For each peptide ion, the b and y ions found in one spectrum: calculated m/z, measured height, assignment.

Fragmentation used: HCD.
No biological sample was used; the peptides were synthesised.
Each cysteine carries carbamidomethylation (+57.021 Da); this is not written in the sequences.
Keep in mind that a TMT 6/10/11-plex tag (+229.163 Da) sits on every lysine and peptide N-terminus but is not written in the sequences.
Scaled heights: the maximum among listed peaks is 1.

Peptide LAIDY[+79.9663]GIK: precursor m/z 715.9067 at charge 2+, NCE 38
mz 343.254 abund 1.000 b1
mz 376.276 abund 0.890 y1
mz 414.291 abund 0.890 b2
mz 489.360 abund 0.120 y2
mz 527.375 abund 0.370 b3
mz 546.381 abund 0.270 y3
mz 642.402 abund 0.790 b4
mz 789.411 abund 0.520 y4
mz 885.432 abund 0.110 b5
mz 904.438 abund 0.310 y5
mz 942.453 abund 0.170 b6
mz 1017.522 abund 0.250 y6
mz 1055.538 abund 0.140 b7
mz 1088.559 abund 0.380 y7

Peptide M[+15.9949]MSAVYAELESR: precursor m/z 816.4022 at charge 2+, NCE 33
mz 175.119 abund 0.440 y1
mz 262.151 abund 1.000 y2
mz 377.206 abund 0.260 b1
mz 391.194 abund 0.030 y3
mz 504.278 abund 0.500 y4
mz 508.246 abund 0.080 b2
mz 595.278 abund 0.060 b3
mz 633.320 abund 0.060 y5
mz 666.315 abund 0.100 b4
mz 704.357 abund 0.130 y6
mz 765.384 abund 0.220 b5
mz 867.421 abund 0.230 y7
mz 928.447 abund 0.120 b6
mz 966.489 abund 0.160 y8
mz 999.484 abund 0.070 b7
mz 1037.526 abund 0.220 y9
mz 1124.558 abund 0.210 y10
mz 1128.527 abund 0.160 b8
mz 1255.599 abund 0.280 y11
mz 1370.653 abund 0.080 b10
mz 1457.685 abund 0.070 b11

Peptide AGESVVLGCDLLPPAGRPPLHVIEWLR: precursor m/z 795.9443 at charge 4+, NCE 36
mz 175.119 abund 0.040 y1
mz 474.282 abund 0.030 y3
mz 487.271 abund 0.020 b3
mz 547.651 abund 0.050 y14 3+
mz 574.303 abund 0.040 b4
mz 580.002 abund 0.100 y15 3+
mz 630.367 abund 0.010 y10 2+
mz 673.372 abund 0.190 b5
mz 716.409 abund 0.020 y5
mz 736.928 abund 0.010 y12 2+
mz 772.440 abund 0.360 b6
mz 815.477 abund 0.010 y6
mz 820.973 abund 0.210 y14 2+
mz 869.499 abund 1.000 y15 2+
mz 885.524 abund 0.170 b7
mz 926.041 abund 0.110 y16 2+
mz 942.546 abund 0.070 b8
mz 982.583 abund 0.040 y17 2+
mz 1040.097 abund 0.040 y18 2+
mz 1102.576 abund 0.010 b9
mz 1120.112 abund 0.020 y19 2+
mz 1148.623 abund 0.060 y20 2+
mz 1205.165 abund 0.020 y21 2+
mz 1217.603 abund 0.170 b10
mz 1259.726 abund 0.080 y10
mz 1330.687 abund 0.060 b11
mz 1443.771 abund 0.020 b12

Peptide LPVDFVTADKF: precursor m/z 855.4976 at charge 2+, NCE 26
mz 343.254 abund 0.770 b1
mz 523.344 abund 0.390 y2
mz 638.371 abund 0.060 y3
mz 654.402 abund 0.370 b4
mz 684.374 abund 0.080 y10 2+
mz 709.408 abund 0.080 y4
mz 772.958 abund 0.110 b10 2+
mz 801.471 abund 0.040 b5
mz 810.456 abund 0.210 y5
mz 900.539 abund 0.090 b6
mz 909.524 abund 0.080 y6
mz 1001.587 abund 0.040 b7
mz 1056.593 abund 0.410 y7
mz 1171.620 abund 0.060 y8
mz 1187.651 abund 0.310 b9
mz 1270.688 abund 0.040 y9
mz 1367.741 abund 1.000 y10

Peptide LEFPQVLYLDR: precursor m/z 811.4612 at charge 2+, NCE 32
mz 175.119 abund 1.000 y1
mz 290.146 abund 0.050 y2
mz 343.254 abund 0.460 b1
mz 403.230 abund 0.050 y3
mz 472.297 abund 0.900 b2
mz 502.282 abund 0.020 y8 2+
mz 566.293 abund 0.080 y4
mz 619.365 abund 0.600 b3
mz 679.377 abund 0.070 y5
mz 716.418 abund 0.030 b4
mz 778.446 abund 0.050 y6
mz 844.477 abund 0.250 b5
mz 906.504 abund 0.030 y7
mz 943.545 abund 0.300 b6
mz 1003.557 abund 0.590 y8
mz 1056.629 abund 0.250 b7
mz 1150.625 abund 0.370 y9
mz 1219.692 abund 0.110 b8
mz 1279.668 abund 0.310 y10
mz 1332.776 abund 0.040 b9
mz 1447.803 abund 0.330 b10

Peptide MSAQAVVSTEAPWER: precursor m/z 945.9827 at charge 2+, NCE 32
mz 175.119 abund 0.500 y1
mz 304.162 abund 0.040 y2
mz 361.211 abund 0.580 b1
mz 448.243 abund 0.380 b2
mz 490.241 abund 0.020 y3
mz 519.280 abund 0.420 b3
mz 587.294 abund 0.390 y4
mz 647.338 abund 0.680 b4
mz 658.331 abund 1.000 y5
mz 718.376 abund 0.770 b5
mz 787.373 abund 0.090 y6
mz 817.444 abund 0.940 b6
mz 916.512 abund 0.740 b7
mz 975.453 abund 0.540 y8
mz 1003.544 abund 0.220 b8
mz 1074.521 abund 0.600 y9
mz 1104.592 abund 0.070 b9
mz 1173.590 abund 0.370 y10
mz 1233.635 abund 0.480 b10
mz 1244.627 abund 0.430 y11
mz 1304.672 abund 0.510 b11
mz 1372.686 abund 0.300 y12
mz 1401.724 abund 0.020 b12
mz 1443.723 abund 0.240 y13
mz 1530.755 abund 0.540 y14
mz 1587.804 abund 0.020 b13
mz 1716.846 abund 0.120 b14